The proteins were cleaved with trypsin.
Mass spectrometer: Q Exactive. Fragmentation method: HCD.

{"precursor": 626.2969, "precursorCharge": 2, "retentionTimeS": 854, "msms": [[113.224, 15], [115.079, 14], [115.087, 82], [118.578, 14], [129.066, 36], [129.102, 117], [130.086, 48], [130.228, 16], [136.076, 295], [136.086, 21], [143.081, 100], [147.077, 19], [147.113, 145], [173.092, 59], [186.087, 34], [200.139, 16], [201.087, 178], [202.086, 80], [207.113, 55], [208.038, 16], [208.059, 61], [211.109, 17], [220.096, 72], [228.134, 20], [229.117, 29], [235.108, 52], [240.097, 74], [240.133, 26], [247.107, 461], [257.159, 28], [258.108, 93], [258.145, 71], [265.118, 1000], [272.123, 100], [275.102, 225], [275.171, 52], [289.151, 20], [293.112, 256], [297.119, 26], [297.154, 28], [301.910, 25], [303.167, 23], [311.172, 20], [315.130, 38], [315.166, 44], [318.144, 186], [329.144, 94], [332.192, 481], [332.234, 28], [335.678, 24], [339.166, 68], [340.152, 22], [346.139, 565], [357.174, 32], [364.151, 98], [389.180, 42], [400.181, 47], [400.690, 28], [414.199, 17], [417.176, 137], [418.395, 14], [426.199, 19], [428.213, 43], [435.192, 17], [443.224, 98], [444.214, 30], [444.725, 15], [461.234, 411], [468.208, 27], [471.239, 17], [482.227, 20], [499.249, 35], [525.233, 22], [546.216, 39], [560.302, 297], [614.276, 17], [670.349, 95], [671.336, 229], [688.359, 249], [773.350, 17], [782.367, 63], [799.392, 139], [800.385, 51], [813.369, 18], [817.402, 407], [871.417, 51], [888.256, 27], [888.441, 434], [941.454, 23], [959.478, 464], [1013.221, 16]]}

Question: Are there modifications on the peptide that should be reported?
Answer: Negative.

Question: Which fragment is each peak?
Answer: {"a2": 265.118, "b3-H2O": 346.139, "y3": 332.192, "y9": 959.478, "y8": 888.441, "y4": 461.234, "y7": 817.402, "y5": 560.302, "immonium Y": 136.076, "b2": 293.112, "y6": 688.359, "y6-NH3": 671.336, "b2-H2O": 275.102, "internal AE": 201.087, "y1": 147.113, "y7-H2O": 799.392, "b4-H2O": 417.176, "y1-H2O": 129.102, "internal AA": 143.081, "internal AAE": 272.123, "y4-H2O": 443.224, "b3": 364.151, "y6-H2O": 670.349, "internal AEQ": 329.144, "internal EQ": 258.108, "internal AA-CO": 115.087, "internal EQ-H2O": 240.097, "y2-NH3": 258.145, "internal EQV-H2O": 339.166, "internal AE-CO": 173.092, "internal YA-CO": 207.113, "internal YA": 235.108, "y2": 275.171, "y7-NH3": 800.385, "y8-NH3": 871.417, "y1-NH3": 130.086, "internal AAEQ": 400.181, "y3-NH3": 315.166, "internal AEQV": 428.213, "b5-H2O": 546.216, "internal EGQ": 315.130, "internal GQ": 186.087, "internal EQV": 357.174, "y4-NH3": 444.214, "internal VE": 229.117, "y2-H2O": 257.159, "y7-NH3^2": 400.690, "internal EGQ-H2O": 297.119, "y6-H2O^2": 335.678, "internal QV": 228.134, "internal VE-H2O": 211.109, "y9-H2O^2": 471.239, "b4": 435.192, "internal QVEG": 414.199, "b7-H2O": 773.350, "internal QV-CO": 200.139, "y8^2": 444.725}

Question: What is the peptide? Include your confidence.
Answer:
1. EYAAEQVEGQK (99%)

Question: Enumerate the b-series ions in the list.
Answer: b2, b3 and b4.